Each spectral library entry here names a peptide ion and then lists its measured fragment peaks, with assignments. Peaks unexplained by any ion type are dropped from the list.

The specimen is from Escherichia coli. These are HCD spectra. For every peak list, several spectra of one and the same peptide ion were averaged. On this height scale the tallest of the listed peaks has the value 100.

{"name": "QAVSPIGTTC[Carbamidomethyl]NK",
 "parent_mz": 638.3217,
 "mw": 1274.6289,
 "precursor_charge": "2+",
 "peak_list": [[101.071, 18, "a1"], [129.102, 36, "y1-H2O"], [130.086, 9, "y1-NH3"], [133.043, 3, "C(cam) immonium"], [147.113, 21, "y1"], [157.097, 6, "int(SP-CO)"], [159.077, 3, "int(GT)"], [159.113, 9, "int(VS-CO)"], [169.097, 6, "int(VS-H2O)"], [172.108, 42, "a2"], [182.092, 42, "b2-H2O"], [183.077, 11, "b2-NH3"], [183.149, 28, "int(PI-CO)"], [185.092, 7, "int(SP)"], [187.108, 12, "int(VS)"], [200.103, 62, "b2"], [211.144, 8, "int(PI)"], [244.130, 4, "y2-NH3"], [258.145, 4, "int(AVS)"], [261.156, 13, "y2"], [268.166, 3, "int(PIG)"], [271.177, 4, "a3"], [281.161, 22, "b3-H2O"], [282.144, 27, "b3-NH3"], [298.176, 3, "int(SPI)"], [299.171, 51, "b3"], [368.193, 19, "b4-H2O"], [369.175, 20, "b4-NH3"], [373.209, 5, "int(IGTT)"], [386.203, 7, "b4"], [404.160, 4, "y3-NH3"], [421.186, 16, "y3"], [436.719, 3, "y8-H2O^2"], [445.724, 32, "y8^2"], [480.235, 2, "y9-H2O^2"], [489.239, 9, "y9^2"], [522.234, 19, "y4"], [578.330, 5, "b6-H2O"], [623.281, 11, "y5"], [629.316, 51, "precursor-H2O^2"], [662.291, 6, "y6-H2O"], [663.281, 4, "y6-NH3"], [680.303, 78, "y6"], [793.387, 19, "y7"], [872.427, 7, "y8-H2O"], [873.416, 8, "y8-NH3"], [890.439, 100, "y8"], [959.459, 7, "y9-H2O"], [977.471, 71, "y9"], [1076.540, 33, "y10"], [1147.574, 6, "y11"]]}
Confidence: confident, 99%

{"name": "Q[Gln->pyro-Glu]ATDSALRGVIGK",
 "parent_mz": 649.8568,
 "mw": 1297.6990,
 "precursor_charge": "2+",
 "peak_list": [[101.108, 4, "K immonium"], [129.103, 66, "y1-H2O"], [130.087, 24, "y1-NH3"], [143.118, 6, "int(IG-CO)"], [147.113, 44, "y1"], [155.082, 5, "a2"], [159.077, 5, "int(SA)"], [171.113, 5, "int(IG)"], [186.124, 27, "y2-H2O"], [187.108, 14, "y2-NH3"], [199.072, 4, "int(TD-H2O)"], [204.135, 100, "y2"], [217.082, 7, "int(TD)"], [284.125, 10, "b3"], [317.219, 32, "y3"], [381.142, 5, "b4-H2O"], [399.153, 6, "b4"], [442.218, 6, "b9^2"], [450.786, 38, "y9^2"], [468.174, 7, "b5-H2O"], [473.310, 7, "y5"], [486.183, 8, "b5"], [508.299, 7, "y10^2"], [539.211, 9, "b6-H2O"], [558.823, 8, "y11^2"], [629.411, 9, "y6"], [640.851, 12, "precursor-H2O^2"], [742.495, 11, "y7"], [813.535, 11, "y8"], [826.409, 8, "b8"], [883.426, 19, "b9"], [900.568, 10, "y9"], [954.504, 20, "a10"], [982.496, 48, "b10"], [1015.591, 7, "y10"], [1067.587, 25, "a11"], [1095.582, 42, "b11"], [1152.606, 18, "b12"]]}
Confidence: confident, 99%

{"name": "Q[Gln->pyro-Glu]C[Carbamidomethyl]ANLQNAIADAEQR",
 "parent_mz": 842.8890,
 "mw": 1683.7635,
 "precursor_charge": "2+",
 "peak_list": [[101.071, 17, "Q immonium"], [175.119, 40, "y1"], [272.070, 41, "b2"], [303.178, 29, "y2"], [343.108, 28, "b3"], [457.152, 53, "b4"], [503.260, 40, "y4"], [570.233, 86, "b5"], [618.284, 39, "y5"], [689.320, 100, "y6"], [802.405, 64, "y7"], [866.337, 17, "b8-NH3"], [873.439, 33, "y8"], [883.368, 64, "b8"], [987.487, 89, "y9"], [1115.551, 51, "y10"]]}
Confidence: confident, 99%